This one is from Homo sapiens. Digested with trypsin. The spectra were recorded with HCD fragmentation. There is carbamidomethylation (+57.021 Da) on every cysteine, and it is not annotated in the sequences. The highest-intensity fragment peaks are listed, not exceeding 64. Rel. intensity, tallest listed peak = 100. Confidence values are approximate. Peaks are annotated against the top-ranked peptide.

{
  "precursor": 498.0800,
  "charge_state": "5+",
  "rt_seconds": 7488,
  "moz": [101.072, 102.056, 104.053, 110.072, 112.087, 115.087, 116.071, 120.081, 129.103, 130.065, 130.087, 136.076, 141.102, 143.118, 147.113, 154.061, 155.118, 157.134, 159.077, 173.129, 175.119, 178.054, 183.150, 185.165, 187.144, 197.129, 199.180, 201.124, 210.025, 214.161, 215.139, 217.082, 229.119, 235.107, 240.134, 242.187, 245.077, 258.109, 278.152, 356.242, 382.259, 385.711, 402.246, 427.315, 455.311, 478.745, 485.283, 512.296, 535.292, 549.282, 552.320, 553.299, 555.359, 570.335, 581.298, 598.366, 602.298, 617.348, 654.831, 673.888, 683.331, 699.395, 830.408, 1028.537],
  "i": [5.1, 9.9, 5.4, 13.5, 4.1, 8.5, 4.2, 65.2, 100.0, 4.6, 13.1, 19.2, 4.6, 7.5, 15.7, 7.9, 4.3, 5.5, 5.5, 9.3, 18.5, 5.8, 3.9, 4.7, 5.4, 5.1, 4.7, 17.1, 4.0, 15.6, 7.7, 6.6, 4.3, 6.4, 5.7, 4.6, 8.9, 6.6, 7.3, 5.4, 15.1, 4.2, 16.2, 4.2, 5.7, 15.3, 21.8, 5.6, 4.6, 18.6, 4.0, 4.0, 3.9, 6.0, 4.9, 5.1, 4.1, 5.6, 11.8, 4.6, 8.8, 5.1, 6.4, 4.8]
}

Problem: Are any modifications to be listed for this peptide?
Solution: No modifications to list.

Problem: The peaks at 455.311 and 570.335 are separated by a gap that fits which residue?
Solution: Peak-to-peak difference 115.024; matches aspartate (D), residue mass 115.027.

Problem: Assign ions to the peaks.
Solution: 102.056: immonium E, 104.053: immonium M, 112.087: immonium R-NH3, 129.103: y1-H2O, 130.087: y1-NH3, 147.113: y1, 278.152: y2, 356.242: b3, 385.711: b7++, 427.315: a4, 455.311: b4, 478.745: b9++, 535.292: y4, 552.320: b5-H2O, 553.299: y9++, 570.335: b5, 617.348: y10++, 673.888: y11++

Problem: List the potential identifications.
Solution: RKAVDEAADALLKAKEELEKMK (prob. 99%)

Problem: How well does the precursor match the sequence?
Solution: The m/z calculates to 498.0788, so the error is +2.5 ppm.